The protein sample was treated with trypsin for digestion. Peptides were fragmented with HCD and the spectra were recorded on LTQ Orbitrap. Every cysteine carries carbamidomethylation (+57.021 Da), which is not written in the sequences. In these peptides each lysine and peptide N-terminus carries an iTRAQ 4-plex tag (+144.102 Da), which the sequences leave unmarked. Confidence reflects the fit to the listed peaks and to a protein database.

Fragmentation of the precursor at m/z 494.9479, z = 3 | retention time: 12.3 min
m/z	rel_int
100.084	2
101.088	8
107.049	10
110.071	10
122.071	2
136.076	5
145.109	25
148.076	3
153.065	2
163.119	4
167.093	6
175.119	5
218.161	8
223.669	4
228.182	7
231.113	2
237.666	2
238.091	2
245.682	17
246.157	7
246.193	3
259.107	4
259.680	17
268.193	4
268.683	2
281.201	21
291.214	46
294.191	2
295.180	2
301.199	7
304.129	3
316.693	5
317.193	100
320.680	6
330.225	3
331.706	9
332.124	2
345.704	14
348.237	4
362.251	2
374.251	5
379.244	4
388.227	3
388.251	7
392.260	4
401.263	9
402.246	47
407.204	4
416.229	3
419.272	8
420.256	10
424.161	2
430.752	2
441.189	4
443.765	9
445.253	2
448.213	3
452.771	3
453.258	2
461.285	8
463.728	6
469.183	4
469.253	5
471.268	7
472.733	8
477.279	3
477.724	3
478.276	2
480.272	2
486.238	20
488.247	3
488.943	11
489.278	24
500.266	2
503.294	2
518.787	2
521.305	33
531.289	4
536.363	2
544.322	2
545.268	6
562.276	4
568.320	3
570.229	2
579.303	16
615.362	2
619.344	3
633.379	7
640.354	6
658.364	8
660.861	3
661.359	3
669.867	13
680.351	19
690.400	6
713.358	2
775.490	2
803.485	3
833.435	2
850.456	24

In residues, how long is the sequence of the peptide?
A total of 9 residues.

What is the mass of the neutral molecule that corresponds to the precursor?
Mass (neutral) 1481.822 Da, computed as (m/z − 1.00728) × 3.

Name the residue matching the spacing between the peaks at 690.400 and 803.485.
The difference is 113.085, which corresponds to leucine or isoleucine (L/I), residue mass 113.084.

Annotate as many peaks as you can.
291.21 -> y1, 419.27 -> y2, 579.30 -> y3, 680.35 -> y4, 850.46 -> y6, 619.34 -> y8²⁺, 246.16 -> b1, 259.68 -> b2²⁺, 633.38 -> b3, 317.19 -> b3²⁺, 690.40 -> b4, 345.70 -> b4²⁺, 803.49 -> b5, 402.25 -> b5²⁺, 452.77 -> b6²⁺, 401.26 -> y2-H2O, 562.28 -> y3-NH3, 833.44 -> y6-NH3, 443.77 -> b6-H2O²⁺, 218.16 -> a1, 775.49 -> a5, 488.94 -> precursor-H2O³⁺, 445.25 -> int(KN(+0.98)G), 145.11 -> intact tag

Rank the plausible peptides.
1) TKN(+0.98)GITCQK: 99%

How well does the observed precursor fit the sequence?
A theoretical m/z of 494.9485 puts the error at -1.3 ppm.

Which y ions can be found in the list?
y1, y2, y3, y4, y6 and y8.

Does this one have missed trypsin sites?
The count is 1, after K2.